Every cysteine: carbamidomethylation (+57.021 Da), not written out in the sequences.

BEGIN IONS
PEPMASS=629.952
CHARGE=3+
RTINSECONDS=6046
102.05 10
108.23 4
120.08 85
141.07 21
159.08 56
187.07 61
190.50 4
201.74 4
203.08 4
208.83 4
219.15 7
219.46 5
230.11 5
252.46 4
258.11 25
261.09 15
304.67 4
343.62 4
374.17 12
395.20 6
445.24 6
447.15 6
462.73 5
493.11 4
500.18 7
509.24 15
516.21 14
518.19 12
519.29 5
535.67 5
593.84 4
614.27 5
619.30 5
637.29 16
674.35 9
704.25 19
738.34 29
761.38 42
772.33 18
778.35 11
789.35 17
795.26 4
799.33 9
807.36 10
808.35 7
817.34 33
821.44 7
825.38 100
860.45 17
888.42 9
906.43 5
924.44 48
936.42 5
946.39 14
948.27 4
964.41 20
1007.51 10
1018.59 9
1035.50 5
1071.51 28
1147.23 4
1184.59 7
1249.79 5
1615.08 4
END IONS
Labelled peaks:
- Imm-E, 102.05
- Imm-F, 120.08
- a2+, 159.08
- b2+, 187.07
- a3+, 230.11
- b3+, 258.11
- internal EM, 261.09
- internal MEL, 374.17
- y3+, 395.20
- y4-CH4SO+, 445.24
- internal GEME, 447.15
- y4+, 509.24
- y5+, 637.29
- y6-CH4SO+, 674.35
- b7+, 704.25
- y6+, 738.34
- y7-CH4SO+, 761.38
- b8-H2O+, 799.33
- y7-H2O+, 807.36
- y7-NH3+, 808.35
- b8+, 817.34
- y7+, 825.38
- y8-CH4SO+, 860.45
- y8-H2O+, 906.43
- y8+, 924.44
- a9+, 936.42
- b9-H2O+, 946.39
- b9+, 964.41
- y9-CH4SO+, 1007.51
- y9+, 1071.51
- y10+, 1184.59
Top hit: GEAGEMELFVSTQNTM[Oxidation]K
Assignment confidence: 99%
Modified residues: oxidation on M16
Calculated monoisotopic mass: 1886.8390 Da
Bond coverage: 10 of 16
Species: Homo sapiens
Stretches of unproven order: G1-E2, G4-E7, T15-K17

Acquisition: The sample was sourced from Homo sapiens. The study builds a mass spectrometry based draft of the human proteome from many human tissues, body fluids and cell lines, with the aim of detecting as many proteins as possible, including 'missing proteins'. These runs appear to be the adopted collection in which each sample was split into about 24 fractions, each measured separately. Enzyme: trypsin. These are HCD spectra.